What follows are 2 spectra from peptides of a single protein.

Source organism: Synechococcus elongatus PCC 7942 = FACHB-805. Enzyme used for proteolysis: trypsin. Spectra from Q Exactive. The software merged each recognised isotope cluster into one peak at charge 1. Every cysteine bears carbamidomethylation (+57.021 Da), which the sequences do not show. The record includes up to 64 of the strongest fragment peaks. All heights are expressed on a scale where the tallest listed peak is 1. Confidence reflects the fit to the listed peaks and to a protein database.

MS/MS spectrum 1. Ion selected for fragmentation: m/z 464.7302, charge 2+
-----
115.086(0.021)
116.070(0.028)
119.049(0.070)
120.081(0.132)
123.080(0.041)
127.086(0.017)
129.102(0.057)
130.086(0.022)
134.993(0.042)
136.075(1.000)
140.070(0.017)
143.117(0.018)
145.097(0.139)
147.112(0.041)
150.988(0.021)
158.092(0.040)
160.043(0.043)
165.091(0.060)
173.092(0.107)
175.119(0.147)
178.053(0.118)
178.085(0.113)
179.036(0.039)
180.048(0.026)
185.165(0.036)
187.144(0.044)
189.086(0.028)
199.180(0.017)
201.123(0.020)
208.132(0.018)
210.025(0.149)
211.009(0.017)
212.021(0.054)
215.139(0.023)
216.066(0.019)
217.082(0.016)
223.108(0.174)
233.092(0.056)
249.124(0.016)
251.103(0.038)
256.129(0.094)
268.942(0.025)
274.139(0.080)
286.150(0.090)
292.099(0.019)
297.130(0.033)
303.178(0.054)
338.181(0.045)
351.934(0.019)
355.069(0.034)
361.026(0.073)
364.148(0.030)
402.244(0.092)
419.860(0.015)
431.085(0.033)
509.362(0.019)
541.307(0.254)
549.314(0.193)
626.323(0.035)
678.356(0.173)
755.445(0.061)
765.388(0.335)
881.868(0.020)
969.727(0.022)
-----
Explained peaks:
175.119 → y1 +R
303.178 → y2 +Q
402.244 → y3 +V
549.314 → y4 +F
678.356 → y5 +E
765.388 → y6 +S
251.103 → b2 +YS
158.092 → y1-NH3
286.150 → y2-NH3
233.092 → b2-H2O
223.108 → a2
189.086 → int(SE-CO)
217.082 → int(SE)
364.148 → int(SEF)
120.081 → imm F
136.075 → imm Y
Top candidate: YSEFVQR [0.99]

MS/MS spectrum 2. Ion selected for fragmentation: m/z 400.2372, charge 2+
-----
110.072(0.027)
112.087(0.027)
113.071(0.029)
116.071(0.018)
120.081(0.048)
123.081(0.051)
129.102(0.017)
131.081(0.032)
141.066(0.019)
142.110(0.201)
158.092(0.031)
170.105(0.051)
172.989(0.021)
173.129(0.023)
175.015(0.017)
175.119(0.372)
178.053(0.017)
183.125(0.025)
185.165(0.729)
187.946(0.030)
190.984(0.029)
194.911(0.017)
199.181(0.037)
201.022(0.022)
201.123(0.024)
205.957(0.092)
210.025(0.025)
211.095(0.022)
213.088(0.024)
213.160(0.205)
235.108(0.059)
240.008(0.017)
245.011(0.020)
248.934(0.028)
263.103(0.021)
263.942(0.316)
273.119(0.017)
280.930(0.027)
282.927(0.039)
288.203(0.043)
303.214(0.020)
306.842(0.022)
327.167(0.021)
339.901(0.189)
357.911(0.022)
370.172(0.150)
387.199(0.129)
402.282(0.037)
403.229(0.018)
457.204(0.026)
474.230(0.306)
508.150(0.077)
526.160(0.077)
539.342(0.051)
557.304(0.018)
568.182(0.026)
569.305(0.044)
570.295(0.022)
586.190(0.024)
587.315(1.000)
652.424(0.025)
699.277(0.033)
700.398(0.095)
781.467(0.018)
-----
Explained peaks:
175.119 → y1 +R
387.199 → y3 +PD
474.230 → y4 +S
587.315 → y5 +L
700.398 → y6 +I
213.160 → b2 +VI
158.092 → y1-NH3
273.119 → y2-NH3
370.172 → y3-NH3
457.204 → y4-NH3
569.305 → y5-H2O
185.165 → a2
173.129 → int(LS-CO)
201.123 → int(LS)
213.088 → int(PD)
112.087 → imm R-NH3
Top candidate: VILSPDR [0.99]

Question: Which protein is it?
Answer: ATP-dependent zinc metalloprotease FtsH (ftsH, Q31RJ0).

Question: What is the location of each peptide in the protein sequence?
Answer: YSEFVQR (39-45), VILSPDR (54-60).

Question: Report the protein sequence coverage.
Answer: 14 of the 613 residues, or 2%.